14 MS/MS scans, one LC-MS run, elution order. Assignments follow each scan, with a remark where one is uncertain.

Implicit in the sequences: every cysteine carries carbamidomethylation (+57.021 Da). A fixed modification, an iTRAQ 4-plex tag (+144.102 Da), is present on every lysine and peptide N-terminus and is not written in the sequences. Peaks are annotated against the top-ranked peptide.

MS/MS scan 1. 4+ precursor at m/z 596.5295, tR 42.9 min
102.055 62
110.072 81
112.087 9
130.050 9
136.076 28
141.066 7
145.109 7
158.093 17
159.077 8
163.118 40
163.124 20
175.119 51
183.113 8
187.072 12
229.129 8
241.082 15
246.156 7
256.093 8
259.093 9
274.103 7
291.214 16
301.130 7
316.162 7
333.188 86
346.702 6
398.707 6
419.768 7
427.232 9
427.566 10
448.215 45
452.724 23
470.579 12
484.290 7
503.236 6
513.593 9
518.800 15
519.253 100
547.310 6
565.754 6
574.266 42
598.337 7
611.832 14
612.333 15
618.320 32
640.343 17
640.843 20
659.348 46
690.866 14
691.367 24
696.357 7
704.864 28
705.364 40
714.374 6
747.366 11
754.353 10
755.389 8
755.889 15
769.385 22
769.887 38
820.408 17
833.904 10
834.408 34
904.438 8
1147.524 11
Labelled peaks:
| m/z | ion |
|---|---|
| 519.25 | y5 |
| 333.19 | y3 |
| 110.07 | immonium H |
| 102.06 | immonium E |
| 175.12 | y1 |
| 448.22 | y4 |
| 705.36 | b10-H3PO4 2+ isotope |
| 769.89 | b11-H3PO4 2+ isotope |
| 834.41 | b12-H3PO4 2+ isotope |
| 618.32 | y6 |
| 704.86 | b10-H3PO4 2+ |
| 769.39 | b11-H3PO4 2+ |
| 640.84 | b9-H3PO4 2+ isotope |
| 158.09 | y1-NH3 |
| 640.34 | b9-H3PO4 2+ |
| 518.80 | b6-H3PO4 2+ |
| 241.08 | int EE-H2O |
| 612.33 | b8-H3PO4 2+ isotope |
| 611.83 | b8-H3PO4 2+ |
| 187.07 | int GE |
| 747.37 | y7 |
| 833.90 | b12-H3PO4 2+ |
| 259.09 | int EE |
| 112.09 | immonium R-NH3 |
| 229.13 | y2-NH3 |
| 159.08 | int SA |
| 256.09 | int ADS-H2O |
| 274.10 | int ADS |
| 145.11 | whole tag |
| 419.77 | b4 2+ |
| 141.07 | int SA-H2O |
| 316.16 | y3-NH3 |
| 246.16 | y2 |
| 484.29 | b5 2+ |
| 547.31 | b7-H3PO4 2+ |
First choice: KQHRES[+79.9663]GEGEEEVADSAR as its M+1 isotope
Assignment confidence: very high, 99%
Alternative assignments: n/a

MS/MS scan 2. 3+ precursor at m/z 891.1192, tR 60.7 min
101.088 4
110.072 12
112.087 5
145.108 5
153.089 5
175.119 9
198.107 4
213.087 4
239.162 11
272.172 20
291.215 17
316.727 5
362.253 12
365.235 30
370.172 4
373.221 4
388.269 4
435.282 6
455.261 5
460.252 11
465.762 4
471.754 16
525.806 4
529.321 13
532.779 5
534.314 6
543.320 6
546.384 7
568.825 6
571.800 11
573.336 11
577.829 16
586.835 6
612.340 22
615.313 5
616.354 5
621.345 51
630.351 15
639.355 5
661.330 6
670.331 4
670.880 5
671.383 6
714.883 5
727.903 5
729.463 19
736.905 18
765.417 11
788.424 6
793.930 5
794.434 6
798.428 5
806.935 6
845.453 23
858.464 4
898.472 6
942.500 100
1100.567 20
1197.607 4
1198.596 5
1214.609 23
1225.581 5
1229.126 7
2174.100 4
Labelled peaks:
| m/z | ion |
|---|---|
| 942.50 | y9 |
| 365.24 | b4-H3PO4 2+ |
| 845.45 | y8 |
| 1214.61 | y12 |
| 1100.57 | y11 |
| 272.17 | y2 |
| 729.46 | b4-H3PO4 |
| 736.91 | b12-H3PO4 2+ |
| 471.75 | y9 2+ |
| 630.35 | b10-H3PO4 2+ |
| 573.34 | y5 |
| 765.42 | b13-H3PO4 2+ |
| 460.25 | y4 |
| 175.12 | y1 |
| 788.42 | y7 |
| 543.32 | b8-H3PO4 2+ |
| 586.84 | b9-H3PO4 2+ |
| 532.78 | b7-H2O 2+ |
| 112.09 | immonium R-NH3 |
| 145.11 | whole tag |
| 373.22 | y3 |
| 670.33 | b10-H2O 2+ |
| 370.17 | int NGTP |
First choice: RSKS[+79.9663]PASTSSVNGTPGSQLSTPR as its M+1 isotope
Assignment confidence: high, 90%
Alternative assignments: RS[+79.9663]KSPASTSSVNGTPGSQLSTPR as its M+1 isotope (very low, 5%)

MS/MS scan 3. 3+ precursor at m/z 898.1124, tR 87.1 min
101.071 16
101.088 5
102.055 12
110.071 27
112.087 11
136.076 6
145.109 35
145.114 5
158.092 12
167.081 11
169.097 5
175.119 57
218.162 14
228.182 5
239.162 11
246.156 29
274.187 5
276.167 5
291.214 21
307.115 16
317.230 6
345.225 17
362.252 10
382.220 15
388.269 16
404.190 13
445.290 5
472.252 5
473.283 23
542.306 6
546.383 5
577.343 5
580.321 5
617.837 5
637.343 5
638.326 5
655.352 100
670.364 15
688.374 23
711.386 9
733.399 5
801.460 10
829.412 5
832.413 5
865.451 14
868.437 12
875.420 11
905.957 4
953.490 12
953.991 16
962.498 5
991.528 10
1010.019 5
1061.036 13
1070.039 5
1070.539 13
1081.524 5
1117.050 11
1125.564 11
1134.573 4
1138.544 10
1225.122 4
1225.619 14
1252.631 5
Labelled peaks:
| m/z | ion |
|---|---|
| 655.35 | y6 |
| 175.12 | y1 |
| 145.11 | whole tag |
| 246.16 | b1 |
| 473.28 | b3 |
| 688.37 | b5 |
| 345.23 | b2 |
| 953.99 | y19-H3PO4 2+ isotope |
| 101.07 | immonium Q |
| 670.36 | b5-H2O |
| 218.16 | a1 |
| 1061.04 | y21-H3PO4 2+ |
| 102.06 | immonium E |
| 158.09 | y1-NH3 |
| 868.44 | y17-H3PO4 2+ |
| 953.49 | y19-H3PO4 2+ |
| 112.09 | immonium R-NH3 |
| 991.53 | y10-H3PO4 |
| 801.46 | b6 |
| 542.31 | b4-H2O |
| 317.23 | a2 |
| 637.34 | y6-H2O |
| 276.17 | y2 |
| 445.29 | a3 |
| 617.84 | y12-H3PO4 2+ |
| 638.33 | y6-NH3 |
First choice: TVQSQIGPSSTESRPLGS[+79.9663]PPNATR as its M+1 isotope
Assignment confidence: high, 90%
Alternative assignments: n/a

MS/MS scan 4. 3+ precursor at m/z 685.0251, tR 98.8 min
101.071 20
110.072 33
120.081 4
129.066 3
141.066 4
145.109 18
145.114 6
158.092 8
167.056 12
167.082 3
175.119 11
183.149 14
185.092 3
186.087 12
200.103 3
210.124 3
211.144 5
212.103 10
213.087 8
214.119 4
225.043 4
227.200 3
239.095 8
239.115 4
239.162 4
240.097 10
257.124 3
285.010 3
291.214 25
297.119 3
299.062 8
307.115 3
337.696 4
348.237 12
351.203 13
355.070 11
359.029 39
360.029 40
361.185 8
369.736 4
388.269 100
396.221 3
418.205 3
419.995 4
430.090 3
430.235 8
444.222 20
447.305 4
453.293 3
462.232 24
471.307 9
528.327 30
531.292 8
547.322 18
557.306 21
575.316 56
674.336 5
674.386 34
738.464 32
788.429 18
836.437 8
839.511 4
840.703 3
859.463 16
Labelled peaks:
| m/z | ion |
|---|---|
| 388.27 | y2 |
| 575.32 | b4 |
| 674.39 | b5 |
| 738.46 | y6-H3PO4 |
| 528.33 | y4-H3PO4 |
| 291.21 | y1 |
| 462.23 | b3 |
| 557.31 | b4-H2O |
| 101.07 | immonium Q |
| 444.22 | b3-H2O |
| 788.43 | b6 |
| 145.11 | whole tag |
| 547.32 | a4 |
| 859.46 | b7 |
| 183.15 | int PL-CO |
| 186.09 | int NA |
| 471.31 | y3-H3PO4 |
| 361.19 | b2 |
| 158.09 | int NA-CO |
| 836.44 | y6 |
| 211.14 | int PL |
| 214.12 | int VN |
| 369.74 | y6-H3PO4 2+ |
| 839.51 | y7-H3PO4 |
| 257.12 | int QQ |
| 200.10 | int AQ |
First choice: SETLVNAQQTPLGT[+79.9663]PK as its M+1 isotope
Assignment confidence: high, 95%
Alternative assignments: n/a

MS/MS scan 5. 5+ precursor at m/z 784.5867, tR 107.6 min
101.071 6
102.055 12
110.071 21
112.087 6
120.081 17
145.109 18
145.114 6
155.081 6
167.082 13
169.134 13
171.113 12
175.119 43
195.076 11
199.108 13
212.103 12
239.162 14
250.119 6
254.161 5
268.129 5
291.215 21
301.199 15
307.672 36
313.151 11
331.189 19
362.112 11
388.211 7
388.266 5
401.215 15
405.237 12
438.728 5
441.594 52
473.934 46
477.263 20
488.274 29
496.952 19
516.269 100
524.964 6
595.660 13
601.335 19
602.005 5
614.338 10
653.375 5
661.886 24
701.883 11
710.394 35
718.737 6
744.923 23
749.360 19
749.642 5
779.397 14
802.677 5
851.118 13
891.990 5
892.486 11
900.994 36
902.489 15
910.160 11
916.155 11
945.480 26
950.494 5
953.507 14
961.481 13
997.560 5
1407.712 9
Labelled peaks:
| m/z | ion |
|---|---|
| 516.27 | b3 |
| 441.59 | y10 3+ |
| 175.12 | y1 |
| 307.67 | y5 2+ |
| 900.99 | y15-H3PO4 2+ |
| 488.27 | a3 |
| 661.89 | y10 2+ |
| 744.92 | y12-H3PO4 2+ |
| 477.26 | y8 2+ |
| 331.19 | b1 |
| 145.11 | whole tag |
| 401.22 | y3 |
| 779.40 | b6-H3PO4 |
| 961.48 | b17-H3PO4 2+ |
| 199.11 | int PT |
| 212.10 | int PN |
| 102.06 | immonium E |
| 171.11 | int PT-CO |
| 313.15 | int PNT |
| 362.11 | int PPS[+79.9663] |
| 614.34 | y5 |
| 388.21 | b2 |
| 112.09 | immonium R-NH3 |
| 101.07 | immonium Q |
| 653.38 | y10-NH3 2+ |
| 254.16 | int PR |
First choice: WGQPPS[+79.9663]PTPVPRPPDADPNTPS[+79.9663]PKPLEGRPER as its M+1 isotope
Assignment confidence: moderate, 80%
Alternative assignments: n/a

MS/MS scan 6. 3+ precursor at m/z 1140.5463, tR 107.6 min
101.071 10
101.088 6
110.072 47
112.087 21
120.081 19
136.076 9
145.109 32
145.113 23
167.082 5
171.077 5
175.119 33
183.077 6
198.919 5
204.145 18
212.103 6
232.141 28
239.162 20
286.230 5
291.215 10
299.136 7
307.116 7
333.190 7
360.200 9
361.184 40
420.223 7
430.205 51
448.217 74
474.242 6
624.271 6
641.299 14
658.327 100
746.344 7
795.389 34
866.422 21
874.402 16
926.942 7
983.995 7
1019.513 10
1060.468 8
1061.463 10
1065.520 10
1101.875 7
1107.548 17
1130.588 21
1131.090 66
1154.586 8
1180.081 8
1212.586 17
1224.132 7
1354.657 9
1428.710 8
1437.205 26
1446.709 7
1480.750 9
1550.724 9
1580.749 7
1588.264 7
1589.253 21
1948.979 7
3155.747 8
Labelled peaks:
| m/z | ion |
|---|---|
| 658.33 | y6 |
| 448.22 | b3 |
| 1131.09 | y23-H3PO4 2+ isotope |
| 430.21 | b3-H2O |
| 110.07 | immonium H |
| 361.18 | b2 |
| 795.39 | y7 |
| 175.12 | y1 |
| 145.11 | whole tag |
| 232.14 | b1 |
| 866.42 | y8 |
| 1130.59 | y23-H3PO4 2+ |
| 112.09 | immonium R-NH3 |
| 120.08 | immonium F |
| 204.15 | a1 |
| 1212.59 | y11 |
| 874.40 | b7 |
| 641.30 | b5-H2O |
| 1065.52 | y10 |
| 1061.46 | b9 isotope |
| 101.07 | immonium Q |
| 1354.66 | y13 |
| 360.20 | y3 |
| 1060.47 | b9 |
| 746.34 | b6 |
| 299.14 | int SPN |
| 926.94 | b18-H3PO4 2+ |
| 333.19 | a2 |
| 420.22 | a3 |
| 212.10 | int PN |
| 474.24 | y4 |
First choice: SESPNSQADVGRPLS[+79.9663]GSGIAAFAQAHPSNGQR as its M+2 isotope
Assignment confidence: low, 50%
Alternative assignments: SESPNSQADVGRPLSGS[+79.9663]GIAAFAQAHPSNGQR as its M+2 isotope (low, 45%)

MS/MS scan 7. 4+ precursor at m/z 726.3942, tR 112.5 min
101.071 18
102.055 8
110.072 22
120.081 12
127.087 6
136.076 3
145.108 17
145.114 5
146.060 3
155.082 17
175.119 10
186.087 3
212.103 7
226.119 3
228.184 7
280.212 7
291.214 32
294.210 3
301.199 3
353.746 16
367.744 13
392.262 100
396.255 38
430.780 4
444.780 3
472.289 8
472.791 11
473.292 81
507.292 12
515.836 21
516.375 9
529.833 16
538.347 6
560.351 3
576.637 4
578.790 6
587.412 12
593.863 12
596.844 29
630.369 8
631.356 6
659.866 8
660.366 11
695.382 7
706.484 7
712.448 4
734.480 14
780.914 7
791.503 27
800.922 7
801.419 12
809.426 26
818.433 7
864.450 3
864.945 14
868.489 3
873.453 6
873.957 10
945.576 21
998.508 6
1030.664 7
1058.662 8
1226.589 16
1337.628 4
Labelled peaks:
| m/z | ion |
|---|---|
| 392.26 | y2 |
| 473.29 | b7 2+ |
| 396.26 | b5 2+ |
| 291.21 | y1 |
| 596.84 | y9 2+ |
| 791.50 | b5 |
| 809.43 | y15-H3PO4 2+ |
| 945.58 | b7 |
| 101.07 | immonium Q |
| 155.08 | int GP |
| 145.11 | whole tag |
| 529.83 | b8 2+ |
| 734.48 | b4 |
| 367.74 | b4 2+ |
| 120.08 | immonium F |
| 593.86 | b9 2+ |
| 587.41 | b3 |
| 507.29 | y3 |
| 660.37 | y11-H3PO4 2+ isotope |
| 873.96 | y16-H3PO4 2+ isotope |
| 516.38 | b2 |
| 1058.66 | b8 |
| 659.87 | y11-H3PO4 2+ |
| 706.48 | a4 |
| 780.91 | y14-H3PO4 2+ |
| 1030.66 | a8 |
| 212.10 | int GPG |
| 695.38 | y12-H3PO4 2+ |
| 631.36 | y10-H3PO4 2+ |
| 127.09 | int GP-CO |
| 873.45 | y16-H3PO4 2+ |
| 294.21 | b3 2+ |
| 868.49 | y6 |
| 444.78 | b6 2+ |
| 186.09 | int QG |
First choice: VKAFGPGLQGGNAGS[+79.9663]PARFTIDTK as its M+1 isotope
Assignment confidence: very high, 99%
Alternative assignments: n/a

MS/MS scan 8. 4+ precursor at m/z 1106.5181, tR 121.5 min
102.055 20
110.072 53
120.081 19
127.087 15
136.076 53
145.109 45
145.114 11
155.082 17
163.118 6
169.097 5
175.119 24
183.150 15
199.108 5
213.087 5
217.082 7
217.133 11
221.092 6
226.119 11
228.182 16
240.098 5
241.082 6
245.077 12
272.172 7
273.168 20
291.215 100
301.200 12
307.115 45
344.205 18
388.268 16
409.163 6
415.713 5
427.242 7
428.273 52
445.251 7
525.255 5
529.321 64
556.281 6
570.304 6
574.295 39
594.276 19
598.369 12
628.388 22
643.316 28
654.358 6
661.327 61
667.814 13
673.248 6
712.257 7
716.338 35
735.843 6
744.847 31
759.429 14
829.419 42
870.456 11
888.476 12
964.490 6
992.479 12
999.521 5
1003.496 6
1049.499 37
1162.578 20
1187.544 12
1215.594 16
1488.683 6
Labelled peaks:
| m/z | ion |
|---|---|
| 291.22 | y1 |
| 529.32 | y3 |
| 661.33 | b5 |
| 136.08 | immonium Y |
| 110.07 | immonium H |
| 428.27 | y2 |
| 145.11 | whole tag |
| 829.42 | b7 |
| 574.30 | b4 |
| 1049.50 | b9 |
| 716.34 | y11-H3PO4 2+ |
| 744.85 | y12-H3PO4 2+ |
| 643.32 | b5-H2O |
| 628.39 | y4 |
| 1162.58 | b10 |
| 273.17 | b1 |
| 102.06 | immonium E |
| 594.28 | y9-H3PO4 2+ |
| 120.08 | immonium F |
| 344.21 | b2 |
| 155.08 | int GP |
| 127.09 | int GP-CO |
| 759.43 | y5 |
| 667.81 | y10-H3PO4 2+ |
| 598.37 | int PLKD |
| 992.48 | b8 |
| 888.48 | y6 |
| 1187.54 | y9-H3PO4 |
| 245.08 | int DE |
| 870.46 | y6-H2O |
| 217.08 | int ES |
| 445.25 | b3 |
| 427.24 | b3-H2O |
| 556.28 | b4-H2O |
| 1003.50 | y7 |
| 1488.68 | y12-H3PO4 |
| 221.09 | int YG |
| 964.49 | a8 |
| 169.10 | int PA |
First choice: QATESPAYGIPLKDGSEQTDEEAEGPFS[+79.9663]DDEMVTHK as its M+2 isotope
Assignment confidence: very high, 99%
Alternative assignments: n/a

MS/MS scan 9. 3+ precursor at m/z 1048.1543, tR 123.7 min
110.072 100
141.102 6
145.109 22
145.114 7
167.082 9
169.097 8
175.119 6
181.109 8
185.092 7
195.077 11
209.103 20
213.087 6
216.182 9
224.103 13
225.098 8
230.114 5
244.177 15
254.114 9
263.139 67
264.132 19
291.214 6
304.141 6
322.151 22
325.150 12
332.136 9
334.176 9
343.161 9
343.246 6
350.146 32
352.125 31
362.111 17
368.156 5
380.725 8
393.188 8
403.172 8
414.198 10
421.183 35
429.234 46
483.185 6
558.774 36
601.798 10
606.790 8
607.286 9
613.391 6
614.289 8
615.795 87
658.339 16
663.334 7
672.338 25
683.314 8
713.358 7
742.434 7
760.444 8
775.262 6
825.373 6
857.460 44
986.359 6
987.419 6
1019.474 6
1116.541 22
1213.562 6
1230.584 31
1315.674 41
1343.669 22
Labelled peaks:
| m/z | ion |
|---|---|
| 110.07 | immonium H |
| 615.80 | b11 2+ |
| 263.14 | y2 |
| 429.23 | b7 2+ |
| 857.46 | b7 |
| 1315.67 | a12 |
| 558.77 | b10 2+ |
| 421.18 | int PDHA |
| 350.15 | int PDH |
| 1230.58 | b11 |
| 672.34 | b12 2+ |
| 1116.54 | b10 |
| 1343.67 | b12 |
| 145.11 | whole tag |
| 209.10 | int HA |
| 244.18 | b1 |
| 343.16 | int DNL |
| 216.18 | a1 |
| 334.18 | y3 |
| 607.29 | b11-NH3 2+ |
| 167.08 | int PS-H2O |
| 683.31 | y6 |
| 181.11 | int HA-CO |
| 169.10 | int AP |
| 606.79 | b11-H2O 2+ |
| 742.43 | b6 |
| 663.33 | b12-H2O 2+ |
| 185.09 | int PS |
| 213.09 | int PD |
| 613.39 | b5 |
| 141.10 | int AP-CO |
| 1213.56 | b11-NH3 |
| 343.25 | b2 |
First choice: VVGGREN[+0.9840]GSDNLPPSPGSGDQT[+79.9663]LPDHAPF
Assignment confidence: moderate, 75%
Alternative assignments: n/a

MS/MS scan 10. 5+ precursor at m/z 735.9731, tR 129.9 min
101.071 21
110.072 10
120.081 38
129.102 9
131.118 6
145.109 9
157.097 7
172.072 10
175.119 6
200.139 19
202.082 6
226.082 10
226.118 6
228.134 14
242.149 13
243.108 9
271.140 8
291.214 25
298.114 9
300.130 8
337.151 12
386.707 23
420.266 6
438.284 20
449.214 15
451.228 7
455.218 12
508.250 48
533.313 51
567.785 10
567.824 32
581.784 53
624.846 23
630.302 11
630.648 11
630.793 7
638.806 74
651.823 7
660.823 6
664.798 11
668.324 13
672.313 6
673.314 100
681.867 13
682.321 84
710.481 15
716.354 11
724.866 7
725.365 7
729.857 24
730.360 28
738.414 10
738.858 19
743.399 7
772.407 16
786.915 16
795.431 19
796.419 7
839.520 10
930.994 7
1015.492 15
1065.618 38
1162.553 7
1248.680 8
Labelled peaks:
| m/z | ion |
|---|---|
| 673.31 | b10-H2O 2+ |
| 682.32 | b10 2+ |
| 638.81 | b9 2+ |
| 581.78 | b8 2+ |
| 533.31 | y6 2+ |
| 508.25 | b7 2+ |
| 1065.62 | y6 |
| 120.08 | immonium F |
| 567.82 | y7-H3PO4 2+ |
| 730.36 | b11-H2O 2+ isotope |
| 291.21 | y1 |
| 729.86 | b11-H2O 2+ |
| 386.71 | b5 2+ |
| 624.85 | y8-H3PO4 2+ |
| 101.07 | immonium Q |
| 438.28 | y2 |
| 200.14 | int NL-CO |
| 795.43 | y11-H3PO4 2+ |
| 738.86 | b11 2+ |
| 772.41 | b5 |
| 710.48 | y3 |
| 1015.49 | b7 |
| 228.13 | int NL |
| 242.15 | int LQ |
| 681.87 | y9-H3PO4 2+ |
| 738.41 | y10-H3PO4 2+ |
| 839.52 | y4 |
| 129.10 | int GV-CO |
| 145.11 | whole tag |
| 271.14 | int GVN |
| 1248.68 | y8-H3PO4 |
| 930.99 | y14-H3PO4 2+ |
| 1162.55 | b8 |
| 157.10 | int GV |
| 451.23 | b6 2+ |
| 420.27 | y4 2+ |
| 202.08 | int NS |
First choice: VRQEDENFNSLLQN[+0.9840]GVNLNNS[+79.9663]PEEKFK
Assignment confidence: low, 45%
Alternative assignments: VRQEDENFNSLLQNGVNLNNS[+79.9663]PEEKFK as its M+1 isotope (low, 40%)

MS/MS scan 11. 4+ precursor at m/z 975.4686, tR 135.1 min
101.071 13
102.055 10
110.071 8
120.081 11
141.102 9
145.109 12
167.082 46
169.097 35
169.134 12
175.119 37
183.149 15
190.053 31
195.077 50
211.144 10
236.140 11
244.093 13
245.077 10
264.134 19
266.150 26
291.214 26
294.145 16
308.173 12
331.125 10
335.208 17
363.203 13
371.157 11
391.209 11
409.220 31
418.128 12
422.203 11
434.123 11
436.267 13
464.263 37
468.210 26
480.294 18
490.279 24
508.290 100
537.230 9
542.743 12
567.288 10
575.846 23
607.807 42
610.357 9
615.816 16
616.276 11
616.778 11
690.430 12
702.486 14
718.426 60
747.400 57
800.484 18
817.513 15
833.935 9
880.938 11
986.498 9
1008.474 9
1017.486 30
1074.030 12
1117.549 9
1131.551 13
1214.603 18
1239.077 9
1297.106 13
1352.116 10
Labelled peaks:
| m/z | ion |
|---|---|
| 508.29 | b3 |
| 718.43 | b5 |
| 175.12 | y1 |
| 409.22 | b2 |
| 1017.49 | y17 2+ |
| 490.28 | b3-H2O |
| 800.48 | y5-NH3 |
| 480.29 | a3 |
| 817.51 | y5 |
| 702.49 | y4 |
| 101.07 | immonium Q |
| 145.11 | whole tag |
| 1074.03 | y18 2+ |
| 690.43 | a5 |
| 308.17 | b1 |
| 391.21 | b2-H2O |
| 880.94 | y14 2+ |
| 120.08 | immonium F |
| 331.13 | int QDS |
| 102.06 | immonium E |
| 1352.12 | y23-NH3 2+ |
| 1239.08 | y21 2+ |
| 1008.47 | y17-H2O 2+ |
First choice: YTVPLPS[+79.9663]PVQDSENLSGESGSFYEGTDDKVRR as its M+1 isotope
Assignment confidence: moderate, 65%
Alternative assignments: YTVPLPS[+79.9663]PVQDSEN[+0.9840]LSGESGSFYEGTDDKVRR (very low, 20%)

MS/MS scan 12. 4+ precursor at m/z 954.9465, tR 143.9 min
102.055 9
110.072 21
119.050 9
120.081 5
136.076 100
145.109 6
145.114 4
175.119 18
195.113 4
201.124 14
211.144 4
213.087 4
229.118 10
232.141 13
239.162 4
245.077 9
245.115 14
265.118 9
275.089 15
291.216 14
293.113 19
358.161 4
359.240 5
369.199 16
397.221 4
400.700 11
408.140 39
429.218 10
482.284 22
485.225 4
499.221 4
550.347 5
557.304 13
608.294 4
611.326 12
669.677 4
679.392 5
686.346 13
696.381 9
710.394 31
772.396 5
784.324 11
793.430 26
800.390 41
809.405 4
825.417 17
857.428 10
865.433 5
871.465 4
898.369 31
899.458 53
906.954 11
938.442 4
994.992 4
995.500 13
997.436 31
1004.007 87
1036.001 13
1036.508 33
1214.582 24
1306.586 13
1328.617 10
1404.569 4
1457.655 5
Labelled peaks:
| m/z | ion |
|---|---|
| 136.08 | immonium Y |
| 1004.01 | y16-CH4SO 2+ |
| 899.46 | b7-H3PO4 |
| 800.39 | b6-H3PO4 |
| 408.14 | int YED |
| 1036.51 | y16 2+ isotope |
| 997.44 | b7 |
| 898.37 | b6 |
| 710.39 | y6 |
| 1214.58 | y10 |
| 482.28 | y4 |
| 110.07 | immonium H |
| 293.11 | int YE |
| 175.12 | y1 |
| 825.42 | y7 |
| 369.20 | y3 |
| 201.12 | int DI-CO |
| 686.35 | b5-H3PO4 |
| 232.14 | y2 |
| 1036.00 | y16 2+ |
| 557.30 | b4-H3PO4 |
| 1306.59 | b10-H3PO4 |
| 611.33 | y5 |
| 784.32 | b5 |
| 1328.62 | y11 |
| 229.12 | int DI |
| 857.43 | int PPM[+15.9949]KEN |
| 265.12 | int YE-CO |
| 245.08 | int ED |
| 102.06 | immonium E |
| 145.11 | whole tag |
| 359.24 | b2 |
| 865.43 | y13 2+ |
| 1457.66 | y12 |
| 358.16 | int EDI |
| 195.11 | int PP |
| 1404.57 | b10 |
| 213.09 | int DP |
First choice: TLS[+79.9663]EENVYEDILDPPM[+15.9949]KENPYEDVELHGR as its M+1 isotope
Assignment confidence: very high, 98%
Alternative assignments: n/a

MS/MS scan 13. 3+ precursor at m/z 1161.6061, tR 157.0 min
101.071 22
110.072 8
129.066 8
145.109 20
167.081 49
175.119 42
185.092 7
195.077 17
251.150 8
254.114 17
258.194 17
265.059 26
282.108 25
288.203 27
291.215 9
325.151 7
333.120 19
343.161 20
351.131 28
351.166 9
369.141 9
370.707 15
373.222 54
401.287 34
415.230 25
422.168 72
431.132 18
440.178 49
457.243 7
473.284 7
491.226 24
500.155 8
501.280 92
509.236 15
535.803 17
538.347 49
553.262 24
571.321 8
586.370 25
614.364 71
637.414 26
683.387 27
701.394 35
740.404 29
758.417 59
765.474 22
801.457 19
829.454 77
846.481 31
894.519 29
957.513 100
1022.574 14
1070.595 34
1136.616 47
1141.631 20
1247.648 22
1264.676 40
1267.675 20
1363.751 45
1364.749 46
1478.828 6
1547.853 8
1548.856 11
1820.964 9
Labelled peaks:
| m/z | ion |
|---|---|
| 957.51 | b8 |
| 501.28 | b3 |
| 829.45 | b7 |
| 614.36 | b4 |
| 758.42 | b6 |
| 373.22 | b2 |
| 167.08 | int PS-H2O |
| 538.35 | y4 |
| 1136.62 | y9 |
| 1364.75 | y11 isotope |
| 1363.75 | y11 |
| 175.12 | y1 |
| 1264.68 | y10 |
| 701.39 | b5 |
| 1070.60 | b9 |
| 401.29 | y3 |
| 894.52 | y7 |
| 740.40 | b6-H2O |
| 288.20 | y2 |
| 683.39 | b5-H2O |
| 265.06 | int PS[+79.9663] |
| 637.41 | y5 |
| 586.37 | a4 |
| 765.47 | y6 |
| 1247.65 | y10-NH3 |
| 101.07 | immonium Q |
| 145.11 | whole tag |
| 1267.68 | b12-H2O |
| 343.16 | int PSSA |
| 1141.63 | b10 |
| 801.46 | a7 |
| 258.19 | b1 |
| 1022.57 | y8 |
| 1548.86 | y13 isotope |
| 1547.85 | y13 |
| 110.07 | immonium H |
| 129.07 | int GA |
| 251.15 | int HL |
| 185.09 | int PS |
| 473.28 | a3 |
First choice: LDQLSGAQLAGSLPS[+79.9663]PSSAIVQNQEQVHLLR as its M+2 isotope
Assignment confidence: low, 45%
Alternative assignments: LDQLSGAQLAGS[+79.9663]LPSPSSAIVQNQEQVHLLR as its M+2 isotope (very low, 20%); LDQLSGAQLAGSLPSPSS[+79.9663]AIVQNQEQVHLLR as its M+2 isotope (very low, 15%); LDQLSGAQLAGSLPSPS[+79.9663]SAIVQNQEQVHLLR as its M+2 isotope (very low, 15%)

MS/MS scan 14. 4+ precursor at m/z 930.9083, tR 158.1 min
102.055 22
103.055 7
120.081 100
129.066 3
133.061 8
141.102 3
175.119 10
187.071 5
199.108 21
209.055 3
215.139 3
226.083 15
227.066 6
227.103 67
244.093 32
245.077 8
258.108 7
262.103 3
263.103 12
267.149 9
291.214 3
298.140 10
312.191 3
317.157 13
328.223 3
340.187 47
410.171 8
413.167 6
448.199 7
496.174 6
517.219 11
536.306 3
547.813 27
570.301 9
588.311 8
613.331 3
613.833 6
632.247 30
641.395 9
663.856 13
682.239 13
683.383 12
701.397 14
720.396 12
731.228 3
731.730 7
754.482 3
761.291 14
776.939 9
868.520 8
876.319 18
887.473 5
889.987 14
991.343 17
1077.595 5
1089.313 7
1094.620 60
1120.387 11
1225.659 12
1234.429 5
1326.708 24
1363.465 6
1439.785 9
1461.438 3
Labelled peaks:
| m/z | ion |
|---|---|
| 120.08 | immonium F |
| 227.10 | int PE |
| 1094.62 | y8 |
| 340.19 | int PEI |
| 244.09 | int EN |
| 632.25 | b5-H3PO4 |
| 547.81 | y8 2+ |
| 1326.71 | y10 |
| 102.06 | immonium E |
| 199.11 | int PE-CO |
| 876.32 | b7-H3PO4 |
| 991.34 | b8-H3PO4 |
| 226.08 | int EN-H2O |
| 889.99 | y14 2+ |
| 761.29 | b6-H3PO4 |
| 663.86 | y10 2+ |
| 317.16 | b2 |
| 1225.66 | y9 |
| 720.40 | y11 2+ |
| 263.10 | int FD |
| 517.22 | b4-H3PO4 |
| 1120.39 | b9-H3PO4 |
| 175.12 | y1 |
| 298.14 | int APE |
| 776.94 | y12 2+ |
| 1439.79 | y11 |
| 641.40 | y4 |
| 245.08 | int DE |
| 868.52 | y6 |
| 410.17 | int FFD |
| 448.20 | b3 |
| 1089.31 | b8 |
| 413.17 | int DAPE |
| 1363.47 | b11-H3PO4 |
| 227.07 | int DE-H2O |
| 613.83 | y9 2+ isotope |
| 1077.60 | y8-NH3 |
| 187.07 | int DA |
| 1234.43 | b10-H3PO4 |
| 754.48 | y5 |
| 215.14 | int IT |
| 328.22 | int IIT |
| 1461.44 | b11 |
| 613.33 | y9 2+ |
First choice: GDMS[+79.9663]DEDDENEFFDAPEIITMPENLGHKR as its M+1 isotope
Assignment confidence: very high, 99%
Alternative assignments: n/a

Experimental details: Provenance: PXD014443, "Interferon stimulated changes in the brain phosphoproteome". The sample comes from Mus musculus. Experimental condition: material: primary astrocytes; extract: singly phosphorylated peptides; fraction: 2. The peptides result from digestion with trypsin. The mass spectrometer was Q Exactive.